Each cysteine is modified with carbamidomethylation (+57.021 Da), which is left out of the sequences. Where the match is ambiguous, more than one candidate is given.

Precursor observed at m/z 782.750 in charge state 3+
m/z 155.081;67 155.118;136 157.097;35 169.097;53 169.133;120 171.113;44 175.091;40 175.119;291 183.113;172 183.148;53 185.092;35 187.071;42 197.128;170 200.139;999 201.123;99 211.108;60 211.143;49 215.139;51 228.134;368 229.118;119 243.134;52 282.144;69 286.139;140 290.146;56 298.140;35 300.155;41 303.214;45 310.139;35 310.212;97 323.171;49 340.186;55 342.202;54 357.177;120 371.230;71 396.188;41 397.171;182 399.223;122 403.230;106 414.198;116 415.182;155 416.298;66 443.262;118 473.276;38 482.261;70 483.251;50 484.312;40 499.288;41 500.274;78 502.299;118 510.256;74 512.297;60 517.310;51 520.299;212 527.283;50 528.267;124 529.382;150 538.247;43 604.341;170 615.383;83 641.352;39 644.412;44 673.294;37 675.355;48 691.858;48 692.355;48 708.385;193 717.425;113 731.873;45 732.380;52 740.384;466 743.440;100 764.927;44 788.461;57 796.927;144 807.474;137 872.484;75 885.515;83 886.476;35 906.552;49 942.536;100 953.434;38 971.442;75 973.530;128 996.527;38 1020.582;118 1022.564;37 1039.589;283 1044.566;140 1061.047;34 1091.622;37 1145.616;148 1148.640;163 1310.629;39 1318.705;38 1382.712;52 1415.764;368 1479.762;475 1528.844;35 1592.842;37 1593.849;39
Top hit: MAPVIYPTTNLTATEQLVLDR
Reliability: 90%
Alternative assignments: nothing close
Molecular formula: C104H172N26O33S
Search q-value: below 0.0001
Measured neutral mass: 2345.228 Da
Residues the ladder does not order: M1-Y6, P7-L11
Annotation:
175.119  y1
290.146  y2
403.230  y3
502.299  y4
615.383  y5
743.440  y6
872.484  y7
973.530  y8
1044.566  y9
1145.616  y10
675.355  b6
175.091  a2
Another precursor seems to contribute: NIEGLDILPSM(+15.99)GANVYDILKR, 3+, precursor 783.08. Ions: b2 228.134, y2 303.214, b3 357.177, b4 414.198, y3 416.298, b5 527.283, y4 529.382, y5 644.412, y6 807.474, y8 1020.582, y9 1091.622, y10 1148.640, y12 1382.712, y13 1479.762, y14 1592.842

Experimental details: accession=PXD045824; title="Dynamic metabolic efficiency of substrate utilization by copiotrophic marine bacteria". Species in the dataset: Alteromonas macleodii and Ruegeria pomeroyi DSS-3. The proteins were cleaved with trypsin. Mass spectrometer: Orbitrap Fusion.